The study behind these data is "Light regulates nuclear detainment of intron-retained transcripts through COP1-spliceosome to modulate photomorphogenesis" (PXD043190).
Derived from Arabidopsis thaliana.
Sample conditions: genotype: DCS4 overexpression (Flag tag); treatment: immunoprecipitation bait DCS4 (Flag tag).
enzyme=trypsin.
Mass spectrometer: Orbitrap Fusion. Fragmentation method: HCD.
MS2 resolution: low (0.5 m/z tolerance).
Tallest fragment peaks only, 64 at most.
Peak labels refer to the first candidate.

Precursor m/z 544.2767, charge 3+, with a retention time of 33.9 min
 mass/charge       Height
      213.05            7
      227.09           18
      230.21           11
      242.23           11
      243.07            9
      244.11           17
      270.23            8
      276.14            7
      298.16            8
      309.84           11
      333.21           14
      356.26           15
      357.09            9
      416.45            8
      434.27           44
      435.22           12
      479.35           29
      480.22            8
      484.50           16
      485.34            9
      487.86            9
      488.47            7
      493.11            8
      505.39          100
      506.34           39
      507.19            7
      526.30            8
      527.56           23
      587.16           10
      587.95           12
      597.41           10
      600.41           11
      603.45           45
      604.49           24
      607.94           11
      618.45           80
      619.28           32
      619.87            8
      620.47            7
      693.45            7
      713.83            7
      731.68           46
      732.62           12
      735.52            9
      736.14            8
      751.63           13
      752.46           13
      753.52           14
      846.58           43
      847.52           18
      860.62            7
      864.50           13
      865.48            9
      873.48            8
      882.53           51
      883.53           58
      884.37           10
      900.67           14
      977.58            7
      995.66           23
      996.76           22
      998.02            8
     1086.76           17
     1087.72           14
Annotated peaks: 276.14: y2 +EK, 333.21: y3 +G, 434.27: y4 +T, 505.39: y5 +A, 618.45: y6 +I, 309.84: y6 2+, 731.68: y7 +I, 860.62: y8 +E, 1086.76: y10 +PE, 607.94: y11 2+ +K, 751.63: y14 2+ +GET, 900.67: b8, 416.45: y4-H2O, 488.47: y5-NH3, 600.41: y6-H2O, 298.16: b3-H2O, 882.53: b8-H2O, 435.22: y4 iso1, 506.34: y5 iso1, 619.28: y6 iso1, 732.62: y7 iso1, 1087.72: y10 iso1
Best candidate: EGETKPEEIIATGEK
Posterior probability: 99%
Modified residues: none
Monoisotopic mass: 1629.8097 Da
Bonds covered: 10 of 14
From protein: Plasma membrane-associated cation-binding protein 2 (PCAP2, Q9LU05)
Position in protein: 50-64
Precursor neutral mass: 1629.808 Da
Order not fixed by the main ion series: G2-T4, P6-E7, E14-K15